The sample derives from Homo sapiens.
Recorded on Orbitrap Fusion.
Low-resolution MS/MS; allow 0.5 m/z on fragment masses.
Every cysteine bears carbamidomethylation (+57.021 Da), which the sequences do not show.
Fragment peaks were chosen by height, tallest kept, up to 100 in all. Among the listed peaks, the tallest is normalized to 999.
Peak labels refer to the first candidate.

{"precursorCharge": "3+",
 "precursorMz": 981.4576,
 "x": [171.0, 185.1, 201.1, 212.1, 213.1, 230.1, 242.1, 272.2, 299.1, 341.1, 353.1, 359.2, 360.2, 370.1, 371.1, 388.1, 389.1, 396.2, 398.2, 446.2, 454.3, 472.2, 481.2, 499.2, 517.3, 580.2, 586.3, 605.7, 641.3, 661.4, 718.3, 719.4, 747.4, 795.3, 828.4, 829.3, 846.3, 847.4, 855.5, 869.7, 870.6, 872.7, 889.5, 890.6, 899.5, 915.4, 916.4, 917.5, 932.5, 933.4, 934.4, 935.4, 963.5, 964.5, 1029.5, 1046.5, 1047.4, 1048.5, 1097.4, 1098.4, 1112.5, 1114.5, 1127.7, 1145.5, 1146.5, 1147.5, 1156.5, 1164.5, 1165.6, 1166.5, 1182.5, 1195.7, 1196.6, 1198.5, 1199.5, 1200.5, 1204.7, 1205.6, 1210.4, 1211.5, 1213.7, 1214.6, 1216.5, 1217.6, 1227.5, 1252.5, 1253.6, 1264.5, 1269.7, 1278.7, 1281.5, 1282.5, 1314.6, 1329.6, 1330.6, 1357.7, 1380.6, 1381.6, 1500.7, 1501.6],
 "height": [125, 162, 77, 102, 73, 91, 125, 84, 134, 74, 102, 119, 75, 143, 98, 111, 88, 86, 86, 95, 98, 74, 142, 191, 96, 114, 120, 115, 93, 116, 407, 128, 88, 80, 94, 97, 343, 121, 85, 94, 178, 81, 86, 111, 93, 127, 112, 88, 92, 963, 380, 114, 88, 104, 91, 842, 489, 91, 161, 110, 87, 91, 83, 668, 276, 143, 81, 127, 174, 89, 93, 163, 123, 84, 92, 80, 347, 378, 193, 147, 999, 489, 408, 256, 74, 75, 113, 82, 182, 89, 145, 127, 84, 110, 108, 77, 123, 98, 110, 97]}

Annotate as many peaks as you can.
185.1: y1 | 230.1: b3 | 272.2: y2 | 299.1: b4-H2O | 341.1: y3-H2O | 359.2: y3 | 370.1: b5-H2O | 388.1: b5 | 446.2: y4 | 499.2: b6-H2O | 517.3: b6 | 586.3: a7 | 661.4: y6 | 718.3: y7 | 719.4: y7 M+1 | 829.3: y8-NH3 | 846.3: y8 | 847.4: y8 M+1 | 899.5: b19²⁺ | 933.4: y9 | 934.4: y9 M+1 | 1046.5: y10 | 1047.4: y10 M+1 | 1145.5: y11 | 1146.5: y11 M+1 | 1198.5: b25²⁺ or y12-H2O | 1199.5: y12-NH3 | 1200.5: y12-NH3 M+1 | 1204.7: y24-H2O²⁺ | 1213.7: y24²⁺ | 1216.5: y12 | 1217.6: y12 M+1 | 1329.6: y13 | 1330.6: y13 M+1 | 1500.7: y15 | 1501.6: y15 M+1

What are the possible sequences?
GATSAEPGSSNHTNMGNLAVLSQGNTSSSR(+10) [99%]

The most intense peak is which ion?
At m/z 1213.7 the ion is y24²⁺, which denotes the last 24 residues (PGSSNHTNMGNLAVLSQGNTSSSR), charge 2+.

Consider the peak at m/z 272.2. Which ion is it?
m/z 272.2 is labelled y2, which refers to the last 2 residues (SR), charge 1+.

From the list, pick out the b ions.
b3, b5, b6 and b19.

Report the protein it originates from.
Zinc finger protein 281 (ZNF281, Q9Y2X9), residues 374 to 403.